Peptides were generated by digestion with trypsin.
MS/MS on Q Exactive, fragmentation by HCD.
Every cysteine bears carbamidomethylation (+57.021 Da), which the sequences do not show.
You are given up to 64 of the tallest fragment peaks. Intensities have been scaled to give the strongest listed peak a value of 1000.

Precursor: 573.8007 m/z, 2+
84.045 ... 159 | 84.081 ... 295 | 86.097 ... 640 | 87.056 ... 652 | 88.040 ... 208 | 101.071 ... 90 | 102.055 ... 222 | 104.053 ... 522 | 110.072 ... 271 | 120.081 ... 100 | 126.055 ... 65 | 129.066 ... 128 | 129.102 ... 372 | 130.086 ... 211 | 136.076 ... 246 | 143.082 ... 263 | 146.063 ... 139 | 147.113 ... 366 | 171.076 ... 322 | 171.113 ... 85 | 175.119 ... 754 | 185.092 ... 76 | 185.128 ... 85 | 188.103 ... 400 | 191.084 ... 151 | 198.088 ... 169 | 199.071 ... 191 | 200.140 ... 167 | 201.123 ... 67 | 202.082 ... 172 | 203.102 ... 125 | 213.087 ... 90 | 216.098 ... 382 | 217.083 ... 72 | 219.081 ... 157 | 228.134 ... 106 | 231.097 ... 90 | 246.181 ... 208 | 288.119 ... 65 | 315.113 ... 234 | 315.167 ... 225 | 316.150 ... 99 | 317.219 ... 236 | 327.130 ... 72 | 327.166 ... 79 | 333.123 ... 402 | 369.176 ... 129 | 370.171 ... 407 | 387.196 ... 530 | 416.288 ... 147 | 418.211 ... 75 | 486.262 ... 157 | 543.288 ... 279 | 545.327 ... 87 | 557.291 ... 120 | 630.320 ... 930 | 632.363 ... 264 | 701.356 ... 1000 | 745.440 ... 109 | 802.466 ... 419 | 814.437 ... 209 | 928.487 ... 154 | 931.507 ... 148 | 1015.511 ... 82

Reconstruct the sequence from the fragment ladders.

The precursor at m/z 573.8007 with charge 2+ has a neutral mass of 1145.587 Da.

Take water plus a proton (19.018) as the start and read the y series from the C-terminus:
y1 147.113: +128.095 = K
y2 246.181: +99.068 = V
y3 317.219: +71.038 = A
y4 416.288: +99.069 = V
y5 545.327: +129.039 = E
y6 632.363: +87.036 = S
y7 745.440: +113.077 = L/I
y8 802.466: +57.026 = G
y9 931.507: +129.041 = E
MH+ - last y ion: 215.09 = a mass that would fit N + T, or Q + S

What the steps support is {215.09}EGLSEVAVK; they leave the rest open. Read L as L or I.

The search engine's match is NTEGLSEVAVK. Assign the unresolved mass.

215.09 Da is NT, whose residues add up to 215.091.
Its calculated mass is 1145.593 Da, and the precursor gives 1145.587.

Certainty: 0.90
Peak assignments: 147.113 [y1] | 246.181 [y2] | 317.219 [y3] | 416.288 [y4] | 545.327 [y5] | 632.363 [y6] | 745.440 [y7] | 802.466 [y8] | 931.507 [y9] | 216.098 [b2] | 129.102 [y1-H2O] | 130.086 [y1-NH3] | 1015.511 [y10-NH3] | 198.088 [b2-H2O] | 199.071 [b2-NH3] | 327.130 [b3-H2O] | 87.056 [a1] | 188.103 [a2] | 288.119 [internal-TEG] | 316.150 [internal-SEV] | 84.045 [imm(E-H2O)] | 84.081 [imm(K-NH3)] | 86.097 [imm(L/I)] | 102.055 [imm(E)]